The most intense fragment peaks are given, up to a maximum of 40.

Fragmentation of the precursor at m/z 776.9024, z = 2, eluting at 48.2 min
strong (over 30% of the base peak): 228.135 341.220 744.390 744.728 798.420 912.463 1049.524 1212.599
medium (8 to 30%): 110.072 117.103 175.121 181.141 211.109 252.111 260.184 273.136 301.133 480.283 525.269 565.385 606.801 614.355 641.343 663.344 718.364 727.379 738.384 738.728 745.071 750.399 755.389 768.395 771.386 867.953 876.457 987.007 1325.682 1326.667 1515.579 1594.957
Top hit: VQIYHNPTANSFR[Label:13C(6)] (confidence 0.99)
Modified residues: a heavy SILAC label on R13 | Elemental formula: C63[13C]6H103N21O20 | Monoisotopic mass: 1551.7890 Da | Error: +0.8 ppm | Backbone bonds with an ion: 7 of 12 | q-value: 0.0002 | Organism: Homo sapiens
Annotated peaks: y1 181.141, y7 798.420, y8 912.463, y9 1049.524, y9(2+) 525.269, y10 1212.599, y10(2+) 606.801, y11 1325.682, y11(2+) 663.344, y12(2+) 727.379, b2 228.135, b3 341.220, b5 641.343, b6 755.389, y12-H2O(2+) 718.364, b2-NH3 211.109, parent-NH3(2+) 768.395, internal-HN 252.111, internal-YH-CO 273.136, internal-YH 301.133, Imm-H 110.072

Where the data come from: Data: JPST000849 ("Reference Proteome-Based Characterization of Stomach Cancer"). The analysed material came from Homo sapiens. The sample: strain: SNU-1; material: cells; health: stomach cancer; fraction: fraction 7. The digesting enzyme was trypsin. Fragmentation: HCD; instrument: Q Exactive.